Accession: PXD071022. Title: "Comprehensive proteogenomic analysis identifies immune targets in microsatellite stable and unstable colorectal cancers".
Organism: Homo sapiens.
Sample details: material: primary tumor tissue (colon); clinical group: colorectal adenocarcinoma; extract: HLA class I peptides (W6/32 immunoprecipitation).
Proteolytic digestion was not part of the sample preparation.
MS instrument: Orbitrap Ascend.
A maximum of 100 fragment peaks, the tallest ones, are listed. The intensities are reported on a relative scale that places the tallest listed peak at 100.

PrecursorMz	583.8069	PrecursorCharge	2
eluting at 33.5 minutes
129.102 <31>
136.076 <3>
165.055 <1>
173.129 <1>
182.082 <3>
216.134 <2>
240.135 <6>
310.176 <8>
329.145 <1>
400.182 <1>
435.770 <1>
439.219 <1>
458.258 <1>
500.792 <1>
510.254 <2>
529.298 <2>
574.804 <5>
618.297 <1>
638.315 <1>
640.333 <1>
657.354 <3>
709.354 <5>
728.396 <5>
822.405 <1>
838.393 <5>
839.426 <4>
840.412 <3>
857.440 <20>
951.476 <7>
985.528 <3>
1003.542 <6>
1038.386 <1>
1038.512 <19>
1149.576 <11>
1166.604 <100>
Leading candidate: KSLEAQAEKY, very high
Formula: C51H83N13O18
Calculated mass: 1165.5979 Da
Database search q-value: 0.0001
Assignments: prec = 1166.604; b8 = 857.440; y9 = 1038.512; y2 = 310.176; y8 = 951.476; prec-18^2 = 574.804; b7 = 728.396; y6 = 709.354; y7 = 838.393; b8-18 = 839.426; Y immonium = 136.076; b8-17 = 840.412; b9 = 985.528; b6 = 657.354; y1 = 182.082; y4 = 510.254; b5 = 529.298; b2 = 216.134; y3 = 439.219; y5 = 638.315; internal EAQ = 329.145; b4 = 458.258; b6-17 = 640.333; internal EAQA = 400.182